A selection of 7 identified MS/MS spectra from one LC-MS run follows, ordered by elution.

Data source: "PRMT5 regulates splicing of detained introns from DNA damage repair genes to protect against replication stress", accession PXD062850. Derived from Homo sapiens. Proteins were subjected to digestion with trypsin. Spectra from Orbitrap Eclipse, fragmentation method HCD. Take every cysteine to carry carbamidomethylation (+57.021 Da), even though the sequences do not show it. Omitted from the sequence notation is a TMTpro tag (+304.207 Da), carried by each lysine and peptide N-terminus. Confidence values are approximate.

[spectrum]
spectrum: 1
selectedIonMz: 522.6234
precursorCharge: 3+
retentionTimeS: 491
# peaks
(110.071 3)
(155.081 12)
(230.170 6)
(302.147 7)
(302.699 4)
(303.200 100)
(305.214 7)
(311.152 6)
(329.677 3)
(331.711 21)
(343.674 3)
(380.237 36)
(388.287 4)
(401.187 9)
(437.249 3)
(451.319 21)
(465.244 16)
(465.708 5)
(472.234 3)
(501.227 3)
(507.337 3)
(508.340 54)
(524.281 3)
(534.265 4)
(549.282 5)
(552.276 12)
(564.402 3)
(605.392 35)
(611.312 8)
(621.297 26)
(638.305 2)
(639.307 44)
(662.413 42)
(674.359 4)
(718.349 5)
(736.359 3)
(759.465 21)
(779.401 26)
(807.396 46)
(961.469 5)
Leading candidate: CSSPAPGPGK (confident, 99%)
Mods: only the fixed ones; Chemical formula: C55[13C]14H114N14[15N]4O20S; Theoretical neutral mass: 1564.8529 Da; Share of listed intensity explained: 88%; Bonds covered: 9 of 9; Measured neutral mass: 1564.848 Da
Explained peaks: internal PG 155.08; y3^2 303.20; intact tag 305.21; y4^2 331.71; y5^2 380.24; a1 437.25; y1 451.32; b1 465.24; y2 508.34; a2 524.28; b2-18 534.27; b2 552.28; y3 605.39; a3 611.31; b3-18 621.30; b3 639.31; y4 662.41; b4-18 718.35; b4 736.36; y5 759.47; a5 779.40; b5 807.40; b7 961.47

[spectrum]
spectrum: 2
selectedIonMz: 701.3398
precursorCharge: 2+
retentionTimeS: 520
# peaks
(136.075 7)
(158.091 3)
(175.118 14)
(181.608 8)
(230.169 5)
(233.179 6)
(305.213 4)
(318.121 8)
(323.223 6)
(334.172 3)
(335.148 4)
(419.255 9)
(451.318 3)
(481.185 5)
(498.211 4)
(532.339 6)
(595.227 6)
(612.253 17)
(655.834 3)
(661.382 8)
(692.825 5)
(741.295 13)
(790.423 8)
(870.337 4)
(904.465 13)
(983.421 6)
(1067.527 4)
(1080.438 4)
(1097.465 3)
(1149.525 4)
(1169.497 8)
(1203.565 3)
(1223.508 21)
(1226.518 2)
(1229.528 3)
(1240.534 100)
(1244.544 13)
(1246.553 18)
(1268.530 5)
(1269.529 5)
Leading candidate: DLQENYCR (confident, 99%)
Mods: only the fixed ones; Chemical formula: C52[13C]7H93N15[15N]2O20S; Theoretical neutral mass: 1400.6679 Da; Share of listed intensity explained: 33%; Bonds covered: 5 of 7; Measured neutral mass: 1400.665 Da
Explained peaks: immonium Y 136.08; y1-17 158.09; y1 175.12; intact tag 305.21; y2-17 318.12; y2 335.15; y3-17 481.19; y3 498.21; y4-17 595.23; y4 612.25; b3 661.38; prec-17^2 692.83; y5 741.30; b4 790.42; b5 904.47; b6 1067.53

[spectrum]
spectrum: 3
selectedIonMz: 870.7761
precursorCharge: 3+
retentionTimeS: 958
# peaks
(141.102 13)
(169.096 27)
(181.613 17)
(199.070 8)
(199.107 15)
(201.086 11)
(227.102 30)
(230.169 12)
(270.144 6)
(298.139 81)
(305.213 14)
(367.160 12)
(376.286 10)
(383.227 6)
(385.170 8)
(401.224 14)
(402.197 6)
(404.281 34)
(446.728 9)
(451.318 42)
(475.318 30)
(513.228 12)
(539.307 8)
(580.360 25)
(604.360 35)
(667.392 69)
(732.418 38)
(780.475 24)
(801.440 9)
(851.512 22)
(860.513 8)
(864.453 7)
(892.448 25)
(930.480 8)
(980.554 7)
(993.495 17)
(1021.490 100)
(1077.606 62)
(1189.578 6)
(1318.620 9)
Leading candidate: VAEQCEPAESQPEALSEK (confident, 99%)
Mods: only the fixed ones; Chemical formula: C98[13C]14H182N24[15N]4O40S; Theoretical neutral mass: 2609.3140 Da; Share of listed intensity explained: 87%; Bonds covered: 15 of 17; Measured neutral mass: 2609.306 Da
Explained peaks: internal PA-28 141.10; internal PA 169.10; internal EP-28 199.11; internal AE 201.09; internal EP 227.10; internal EPA 298.14; intact tag 305.21; a1 376.29; internal PAES 385.17; b1 404.28; y1 451.32; b2 475.32; internal PAESQ 513.23; y7^2 539.31; y2 580.36; b3 604.36; y3 667.39; b4 732.42; y4 780.48; y5 851.51; a5 864.45; b5 892.45; y6 980.55; a6 993.50; b6 1021.49; y7 1077.61; b8 1189.58; b9 1318.62

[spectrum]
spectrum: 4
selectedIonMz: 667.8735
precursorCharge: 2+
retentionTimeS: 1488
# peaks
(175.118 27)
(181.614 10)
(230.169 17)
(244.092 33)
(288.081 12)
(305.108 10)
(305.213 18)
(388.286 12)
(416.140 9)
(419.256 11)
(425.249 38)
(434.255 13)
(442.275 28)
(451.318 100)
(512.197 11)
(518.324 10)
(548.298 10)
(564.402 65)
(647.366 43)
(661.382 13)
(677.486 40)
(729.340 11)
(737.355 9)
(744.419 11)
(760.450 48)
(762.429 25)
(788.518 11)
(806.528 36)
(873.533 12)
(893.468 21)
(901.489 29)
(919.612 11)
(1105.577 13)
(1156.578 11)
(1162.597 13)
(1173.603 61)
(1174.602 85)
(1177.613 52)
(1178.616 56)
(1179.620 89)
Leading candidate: ENLTMPGLR (confident, 99%)
Mods: only the fixed ones; Chemical formula: C51[13C]7H100N14[15N]2O17S; Theoretical neutral mass: 1333.7349 Da; Share of listed intensity explained: 20%; Bonds covered: 6 of 8; Measured neutral mass: 1333.732 Da
Explained peaks: y1 175.12; intact tag 305.21; y4-17 425.25; b1 434.26; y4 442.28; b2 548.30; b3 661.38; b4-18 744.42; b4 762.43; b5 893.47; y8 901.49

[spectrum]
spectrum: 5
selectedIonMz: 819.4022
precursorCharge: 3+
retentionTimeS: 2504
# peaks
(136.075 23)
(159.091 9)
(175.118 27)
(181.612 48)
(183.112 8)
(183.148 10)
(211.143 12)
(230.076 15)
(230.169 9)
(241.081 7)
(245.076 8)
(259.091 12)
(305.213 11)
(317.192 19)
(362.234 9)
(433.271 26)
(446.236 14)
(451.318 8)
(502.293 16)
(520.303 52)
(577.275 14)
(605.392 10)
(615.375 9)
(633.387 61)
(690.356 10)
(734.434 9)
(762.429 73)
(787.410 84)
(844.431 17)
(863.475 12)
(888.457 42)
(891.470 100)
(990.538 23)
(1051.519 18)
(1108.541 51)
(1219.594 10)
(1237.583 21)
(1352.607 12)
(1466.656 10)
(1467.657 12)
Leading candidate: GASLEEVNDEGYTPLMEAAR (confident, 99%)
Mods: only the fixed ones; Chemical formula: C98[13C]7H167N25[15N]2O38S; Theoretical neutral mass: 2455.1862 Da; Share of listed intensity explained: 88%; Bonds covered: 18 of 19; Measured neutral mass: 2455.185 Da
Explained peaks: immonium Y 136.08; y1 175.12; internal PL-28 183.15; internal PL 211.14; internal ND 230.08; internal EE-18 241.08; internal DE 245.08; internal EE 259.09; intact tag 305.21; y3 317.19; b1 362.23; b2 433.27; y4 446.24; b3-18 502.29; b3 520.30; y5 577.28; a4 605.39; b4-18 615.38; b4 633.39; y6 690.36; a5 734.43; b5 762.43; y7 787.41; a6 863.48; y8 888.46; b6 891.47; b7 990.54; y9 1051.52; y10 1108.54; y11 1237.58; y12 1352.61; y13 1466.66; y13 M+1 1467.66

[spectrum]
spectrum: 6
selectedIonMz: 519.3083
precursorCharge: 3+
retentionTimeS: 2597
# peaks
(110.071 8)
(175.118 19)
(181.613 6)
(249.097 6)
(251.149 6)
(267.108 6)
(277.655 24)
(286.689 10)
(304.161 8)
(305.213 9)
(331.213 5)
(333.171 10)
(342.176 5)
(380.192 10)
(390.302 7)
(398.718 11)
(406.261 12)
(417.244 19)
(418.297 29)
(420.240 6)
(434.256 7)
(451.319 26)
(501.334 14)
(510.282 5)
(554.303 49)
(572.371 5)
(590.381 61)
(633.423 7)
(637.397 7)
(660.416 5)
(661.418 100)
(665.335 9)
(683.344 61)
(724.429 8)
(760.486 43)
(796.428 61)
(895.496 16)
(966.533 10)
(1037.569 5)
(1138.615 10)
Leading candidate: ITAAVIEHLER (confident, 99%)
Mods: only the fixed ones; Chemical formula: C63[13C]7H119N17[15N]2O20; Theoretical neutral mass: 1554.9054 Da; Share of listed intensity explained: 87%; Bonds covered: 10 of 10; Measured neutral mass: 1554.903 Da
Explained peaks: immonium H 110.07; y1 175.12; internal EH-18 249.10; internal HL 251.15; internal EH 267.11; y4^2 277.66; y2 304.16; intact tag 305.21; y5-18^2 333.17; y5^2 342.18; internal IEH 380.19; a1 390.30; y6^2 398.72; y3 417.24; b1 418.30; b2-18 501.33; y9-18^2 510.28; y4 554.30; b3-18 572.37; b3 590.38; a4 633.42; b4 661.42; y5-18 665.34; y5 683.34; b5 760.49; y6 796.43; y7 895.50; y8 966.53; y9 1037.57; y10 1138.62

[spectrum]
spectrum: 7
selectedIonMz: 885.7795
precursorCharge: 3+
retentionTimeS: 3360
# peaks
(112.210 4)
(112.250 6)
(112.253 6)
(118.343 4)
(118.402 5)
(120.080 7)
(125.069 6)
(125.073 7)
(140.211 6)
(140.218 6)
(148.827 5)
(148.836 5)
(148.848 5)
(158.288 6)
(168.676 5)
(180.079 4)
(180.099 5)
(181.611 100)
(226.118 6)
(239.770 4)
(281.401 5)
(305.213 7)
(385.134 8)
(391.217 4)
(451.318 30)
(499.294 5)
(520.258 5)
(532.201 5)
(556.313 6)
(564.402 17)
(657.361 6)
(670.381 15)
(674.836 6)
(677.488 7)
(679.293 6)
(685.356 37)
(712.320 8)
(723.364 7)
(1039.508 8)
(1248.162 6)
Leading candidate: GHGEPQEPGDDFFNM(ox)LIK (fairly confident, 90%)
Mods: oxidation on M15; Chemical formula: C106[13C]14H181N25[15N]4O36S; Theoretical neutral mass: 2654.3296 Da; Share of listed intensity explained: 41%; Bonds covered: 8 of 17; Measured neutral mass: 2654.317 Da
Explained peaks: immonium F 120.08; intact tag 305.21; internal PGDD 385.13; y1 451.32; b2 499.29; b7^2 520.26; internal PGDDF 532.20; b3 556.31; y2 564.40; a4 657.36; y3 677.49; b4 685.36; b11^2 712.32; y9-17^2 723.36; b7 1039.51